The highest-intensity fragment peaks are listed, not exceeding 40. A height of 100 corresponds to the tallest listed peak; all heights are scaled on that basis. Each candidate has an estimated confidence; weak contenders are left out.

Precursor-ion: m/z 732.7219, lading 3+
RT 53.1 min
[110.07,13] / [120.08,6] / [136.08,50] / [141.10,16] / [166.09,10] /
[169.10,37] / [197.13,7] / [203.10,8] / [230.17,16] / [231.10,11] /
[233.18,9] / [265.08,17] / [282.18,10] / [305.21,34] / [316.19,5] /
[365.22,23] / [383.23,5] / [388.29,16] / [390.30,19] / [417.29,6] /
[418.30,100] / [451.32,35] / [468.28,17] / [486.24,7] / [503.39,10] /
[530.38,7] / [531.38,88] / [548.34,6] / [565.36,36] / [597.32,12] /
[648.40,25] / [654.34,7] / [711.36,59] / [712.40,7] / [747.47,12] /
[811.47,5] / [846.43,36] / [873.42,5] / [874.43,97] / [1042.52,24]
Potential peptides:
1) (+304.21)-YEGGYPALTEVM(+15.99)NK(+304.21), probability 99%
Mods: a TMTpro tag on the N-terminus, oxidation on M12 and a TMTpro tag on K14 | Formula: C86[13C]14H156N18[15N]4O30S | Bonds covered: 10 of 13 | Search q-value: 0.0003 | From protein: Protein NipSnap homolog 2 (NIPSNAP2, O75323) | Protein positions: 130-143 | Protein's organism: Homo sapiens | Neutral mass: 2195.144 Da
Ion assignments:
| m/z | ion |
|---|---|
| 451.32 | y1 |
| 565.36 | y2 |
| 712.40 | y3 |
| 811.47 | y4 |
| 468.28 | b1 |
| 597.32 | b2 |
| 654.34 | b3 |
| 711.36 | b4 |
| 874.43 | b5 |
| 1042.52 | b7 |
| 548.34 | y2-17 |
| 648.40 | y3-64 |
| 747.47 | y4-64 |
| 846.43 | a5 |
| 282.18 | internal PAL |
| 383.23 | internal PALT |
| 136.08 | Imm-Y |
| 305.21 | cleaved tag |

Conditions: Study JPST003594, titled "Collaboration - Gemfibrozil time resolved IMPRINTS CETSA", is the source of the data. Sample origin: Homo sapiens. Experimental condition: strain: PC3; fraction: 12. Enzyme: trypsin. How were the spectra acquired? On Q Exactive, using HCD.